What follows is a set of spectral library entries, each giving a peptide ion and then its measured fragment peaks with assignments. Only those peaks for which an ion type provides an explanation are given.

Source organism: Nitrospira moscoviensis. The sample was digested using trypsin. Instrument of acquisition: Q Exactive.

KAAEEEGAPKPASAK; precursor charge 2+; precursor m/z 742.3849
129.102	100	y_1-H2O
130.086	8	y_1-NH3
141.102	6	internal AP-CO
143.081	7	internal AA
147.112	16	y_1
169.096	10	internal AP
173.092	5	internal AE-CO
182.128	9	b_2-H2O
183.112	4	b_2-NH3
200.138	13	b_2
201.085	10	internal AE
218.148	11	y_2
226.153	45	internal PK
253.165	5	b_3-H2O
256.127	9	internal PAS
259.091	8	internal EE
271.175	11	b_3
305.180	23	y_3
327.164	10	internal PASA
330.129	6	internal AEE
376.218	5	y_4
382.206	8	b_4-H2O
394.244	5	internal APKP
400.217	9	b_4
455.257	11	y_5-H2O
473.269	74	y_5
481.275	6	internal PKPAS
529.261	10	b_5
552.312	13	internal PKPASA
601.364	5	y_6
642.820	11	y_13++
658.295	8	b_6
669.335	7	b_14++
678.341	12	y_14++
680.399	5	y_7-H2O
698.414	44	y_7
715.324	5	b_7
733.383	13	precursor-H2O++
758.360	8	a_8
768.351	6	b_8-H2O
769.452	6	y_8
786.357	41	b_8
826.472	29	y_9
937.501	5	y_10-H2O
955.511	16	y_10
1011.502	9	b_10
1084.554	18	y_11
1213.592	12	y_12
1355.675	12	y_14
Chance of being right: 0.99

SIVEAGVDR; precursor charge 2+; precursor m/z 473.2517
72.081	37	imm(V)
84.045	8	imm(E-H2O)
86.097	59	imm(L/I)
102.055	6	imm(E)
112.087	4	imm(R-NH3)
129.102	18	internal GV-CO
157.096	4	internal GV
158.091	7	y_1-NH3
173.091	3	internal EA-CO
173.128	100	a_2
175.118	35	y_1
201.086	2	internal EA
201.122	50	b_2
229.117	12	internal VE
273.118	4	y_2-NH3
290.144	2	y_2
300.190	4	b_3
446.234	11	y_4
517.270	31	y_5
628.301	4	y_6-H2O
646.313	22	y_6
745.380	29	y_7
Chance of being right: 0.99

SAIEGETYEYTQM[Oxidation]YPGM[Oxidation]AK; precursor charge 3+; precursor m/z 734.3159
159.076	31	b_2
218.149	13	y_2
260.131	7	y_5++
270.107	12	internal GET-H2O
272.159	24	b_3
288.117	15	internal GET
302.116	12	internal PGM[Oxidation]
365.184	7	y_3
373.153	9	internal PGM[Oxidation]A
376.149	8	internal ETY-H2O
394.158	9	internal ETY
401.200	6	b_4
422.205	10	y_4
455.259	57	y_5-CH4SO
456.174	7	internal YEY
519.257	100	y_5
618.322	17	y_6-CH4SO
682.322	27	y_6
765.354	23	y_7-CH4SO
829.352	15	y_7
893.409	8	y_8-CH4SO
940.388	7	y_8-NH3
957.405	6	y_8
994.462	13	y_9-CH4SO
1058.463	11	y_9
1157.522	9	y_10-CH4SO
Chance of being right: 0.99

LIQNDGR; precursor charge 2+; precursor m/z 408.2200
84.045	6	imm(Q-NH3)
86.097	100	imm(L/I)
101.071	9	imm(Q)
112.087	4	imm(R-NH3)
158.092	3	y_1-NH3
175.118	11	y_1
199.180	46	a_2
215.113	2	y_2-NH3
227.174	5	b_2
232.139	22	y_2
242.148	2	internal IQ
243.109	1	internal QN
286.131	6	y_5-H2O++
330.139	1	y_3-NH3
347.166	4	y_3
444.181	1	y_4-NH3
461.208	9	y_4
571.255	6	y_5-H2O
572.240	10	y_5-NH3
589.266	23	y_5
702.346	3	y_6
Chance of being right: 0.99

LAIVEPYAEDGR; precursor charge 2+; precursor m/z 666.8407
102.055	1	imm(E)
112.087	2	imm(R-NH3)
136.075	8	imm(Y)
157.133	21	a_2
158.091	3	y_1-NH3
175.118	5	y_1
185.127	59	b_2
185.163	22	internal IV-CO
201.122	5	internal VE-CO
213.158	16	internal IV
215.114	2	y_2-NH3
229.117	11	internal VE
232.139	48	y_2
233.128	4	internal PY-CO
235.108	1	internal YA
261.122	4	internal PY
270.217	1	a_3
284.195	7	internal AIV
298.211	34	b_3
330.141	2	y_3-NH3
332.159	3	internal PYA
342.200	12	internal IVE
347.164	9	y_3
369.283	5	a_4
397.279	3	b_4
404.182	11	y_7++
413.238	9	internal AIVE
458.195	1	y_4-H2O
461.199	3	internal EPYA
476.208	6	y_4
530.221	2	y_5-NH3
547.244	8	y_5
576.228	3	internal PYAED
710.305	9	y_6
789.346	3	y_7-H2O
790.330	5	y_7-NH3
807.358	100	y_7
918.389	11	y_8-H2O
936.397	28	y_8
1035.467	31	y_9
1148.550	6	y_10
1219.578	1	y_11
Chance of being right: 0.99